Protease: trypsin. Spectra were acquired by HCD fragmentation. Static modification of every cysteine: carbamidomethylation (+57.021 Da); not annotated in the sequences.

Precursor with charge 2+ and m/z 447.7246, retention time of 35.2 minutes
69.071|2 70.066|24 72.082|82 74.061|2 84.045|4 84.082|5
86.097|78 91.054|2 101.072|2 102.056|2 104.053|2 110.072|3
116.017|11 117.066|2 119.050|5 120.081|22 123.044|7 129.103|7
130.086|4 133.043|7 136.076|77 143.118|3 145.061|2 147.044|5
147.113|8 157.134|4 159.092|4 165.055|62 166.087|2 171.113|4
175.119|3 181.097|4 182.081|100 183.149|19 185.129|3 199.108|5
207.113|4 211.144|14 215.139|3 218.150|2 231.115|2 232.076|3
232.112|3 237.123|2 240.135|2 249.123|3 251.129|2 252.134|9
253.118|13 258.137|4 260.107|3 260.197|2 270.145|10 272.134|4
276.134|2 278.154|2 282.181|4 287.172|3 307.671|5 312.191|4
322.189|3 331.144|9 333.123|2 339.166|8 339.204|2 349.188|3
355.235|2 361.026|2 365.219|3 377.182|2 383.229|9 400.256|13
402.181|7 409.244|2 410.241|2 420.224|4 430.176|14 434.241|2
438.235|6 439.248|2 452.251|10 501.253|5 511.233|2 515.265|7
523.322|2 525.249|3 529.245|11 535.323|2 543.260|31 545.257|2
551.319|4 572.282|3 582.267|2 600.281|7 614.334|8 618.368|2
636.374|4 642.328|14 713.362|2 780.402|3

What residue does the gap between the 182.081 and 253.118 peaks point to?
The two peaks differ by 71.037; this matches alanine (A), residue mass 71.037.

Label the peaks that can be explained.
P immonium = 70.07; V immonium = 72.08; T immonium = 74.06; L/I immonium = 86.10; C(cam) immonium = 133.04; Y immonium = 136.08; internal VA-CO = 143.12; internal VA = 171.11; internal PT-H2O = 181.10; y1 = 182.08; a2 = 183.15; internal PT = 199.11; b2 = 211.14; internal AC = 232.08; internal CV-CO = 232.11; internal PTA-H2O = 252.13; y2 = 253.12; internal CV = 260.11; internal PTA = 270.15; b3 = 312.19; internal ACV = 331.14; internal TAC = 333.12; a4 = 355.24; b4-H2O = 365.22; b4 = 383.23; internal ACVA = 402.18; internal PTAC = 430.18; a5 = 515.27; b5-H2O = 525.25; internal PTACV = 529.25; b5 = 543.26; internal PTACVA = 600.28; a6 = 614.33; b6 = 642.33; b7 = 713.36

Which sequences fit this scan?
IPTACVAY (confidence 99%)

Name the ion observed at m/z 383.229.
Ion b4 is the peak at m/z 383.229: the first 4 residues (IPTA), charge 1+.

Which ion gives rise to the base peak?
For m/z 182.081, the assignment is y1: the last residue (Y), charge 1+.